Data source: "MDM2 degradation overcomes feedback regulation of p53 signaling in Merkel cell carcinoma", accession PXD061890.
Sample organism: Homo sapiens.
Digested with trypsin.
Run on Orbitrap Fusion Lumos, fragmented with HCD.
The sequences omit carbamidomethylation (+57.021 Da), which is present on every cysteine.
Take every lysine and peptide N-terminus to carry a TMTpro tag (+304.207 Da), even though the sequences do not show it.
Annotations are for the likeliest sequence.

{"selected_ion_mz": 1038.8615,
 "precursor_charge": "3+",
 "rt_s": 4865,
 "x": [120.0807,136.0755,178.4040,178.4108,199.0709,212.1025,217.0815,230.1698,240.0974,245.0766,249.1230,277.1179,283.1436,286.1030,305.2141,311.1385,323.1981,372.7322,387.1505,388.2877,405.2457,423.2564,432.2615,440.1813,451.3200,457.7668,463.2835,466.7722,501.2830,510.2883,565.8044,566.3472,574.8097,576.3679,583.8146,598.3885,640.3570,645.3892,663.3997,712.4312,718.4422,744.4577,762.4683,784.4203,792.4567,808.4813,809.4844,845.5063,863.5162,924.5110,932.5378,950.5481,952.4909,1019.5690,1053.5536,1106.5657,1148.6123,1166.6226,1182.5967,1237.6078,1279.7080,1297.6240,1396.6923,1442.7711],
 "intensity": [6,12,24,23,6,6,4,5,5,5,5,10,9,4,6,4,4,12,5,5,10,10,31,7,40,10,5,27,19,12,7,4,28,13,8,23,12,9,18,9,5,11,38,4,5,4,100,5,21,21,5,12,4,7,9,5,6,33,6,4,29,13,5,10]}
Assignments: imm(F) = 120.0807; imm(Y) = 136.0755; int. SE-H2O = 199.0709; int. PN = 212.1025; int. SE = 217.0815; int. DE = 245.0766; int. FE-CO = 249.1230; int. FE = 277.1179; int. YF-CO = 283.1436; intact tag = 305.2141; int. YF = 311.1385; y4(2+) = 405.2457; int. YFE = 440.1813; y1 = 451.3200; b2 = 463.2835; b3 = 576.3679; y2 = 598.3885; b4-H2O = 645.3892; b4 = 663.3997; y3 = 712.4312; b5-H2O = 744.4577; b5 = 762.4683; y4-NH3 = 792.4567; y4 = 809.4844; b6-H2O = 845.5063; b6 = 863.5162; y5 = 924.5110; b7-H2O = 932.5378; b7 = 950.5481; b8-H2O = 1019.5690; y6 = 1053.5536; b9-H2O = 1148.6123; b9 = 1166.6226; y7 = 1182.5967; b10 = 1279.7080; y8 = 1297.6240; y9 = 1396.6923; b11 = 1442.7711
Proposed peptide: GTLSVTSSELYFEVDEEDPNFK
Estimated confidence: secure, 99%
Error: +1.6 ppm
Bond coverage: 18 of 21
Neutral mass: 3113.563 Da
Order not shown by the fragments: G1-T2, S8-E9, F12-E13